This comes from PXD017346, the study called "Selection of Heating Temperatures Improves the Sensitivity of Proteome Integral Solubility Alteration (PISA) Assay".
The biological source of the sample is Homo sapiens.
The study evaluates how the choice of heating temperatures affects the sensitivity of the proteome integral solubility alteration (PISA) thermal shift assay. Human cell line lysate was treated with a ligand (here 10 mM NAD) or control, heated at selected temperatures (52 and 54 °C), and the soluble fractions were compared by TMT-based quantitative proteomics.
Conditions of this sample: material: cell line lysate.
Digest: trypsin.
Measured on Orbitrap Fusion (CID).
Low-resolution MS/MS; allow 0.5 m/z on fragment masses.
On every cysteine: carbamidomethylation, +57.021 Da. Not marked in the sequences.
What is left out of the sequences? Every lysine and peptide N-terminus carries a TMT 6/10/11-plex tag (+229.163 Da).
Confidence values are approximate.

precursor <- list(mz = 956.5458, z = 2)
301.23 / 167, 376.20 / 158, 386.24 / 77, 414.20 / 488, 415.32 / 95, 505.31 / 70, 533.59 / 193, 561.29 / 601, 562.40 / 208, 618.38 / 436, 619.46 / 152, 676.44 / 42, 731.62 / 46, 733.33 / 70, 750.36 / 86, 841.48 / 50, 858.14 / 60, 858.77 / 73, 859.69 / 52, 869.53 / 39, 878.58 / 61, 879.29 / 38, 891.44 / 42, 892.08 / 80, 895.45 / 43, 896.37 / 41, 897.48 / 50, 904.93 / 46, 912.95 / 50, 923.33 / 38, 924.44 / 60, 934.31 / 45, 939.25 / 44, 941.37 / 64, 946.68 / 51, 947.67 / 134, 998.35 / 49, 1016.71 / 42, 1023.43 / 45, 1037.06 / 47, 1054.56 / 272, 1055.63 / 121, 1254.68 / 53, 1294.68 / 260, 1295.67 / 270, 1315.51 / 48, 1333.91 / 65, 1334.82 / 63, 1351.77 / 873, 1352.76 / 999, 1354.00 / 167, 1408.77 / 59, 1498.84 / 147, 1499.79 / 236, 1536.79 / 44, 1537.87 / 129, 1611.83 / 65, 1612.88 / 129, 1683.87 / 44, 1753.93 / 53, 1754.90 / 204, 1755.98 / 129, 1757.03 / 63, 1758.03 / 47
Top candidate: ALFPSLGTYDLEK
Est. probability: 99%
PTMs: only the fixed ones
Formula: C84[13C]8H144N16[15N]2O25
Calculated monoisotopic mass: 1911.0759 Da
Explained intensity: 55%
Bonds covered: 10 of 12
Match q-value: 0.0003
Taxon: Homo sapiens
Neutral mass: 1911.077 Da
Fragment assignments:
  301.23 b_1
  376.20 y_1
  386.24 a_2
  414.20 b_2
  415.32 b_2 iso1
  505.31 y_2
  561.29 b_3
  562.40 b_3 iso1
  618.38 y_3
  619.46 y_3 iso1
  676.44 y_10++
  733.33 y_4
  750.36 y_11++
  841.48 b_6-NH3
  878.58 y_5-H2O
  897.48 b_7-H2O
  947.67 parent-H2O++
  1016.71 b_8
  1054.56 y_7
  1055.63 y_7 iso1
  1254.68 y_9
  1294.68 b_10
  1351.77 y_10
  1498.84 y_11
  1536.79 b_12
  1611.83 y_12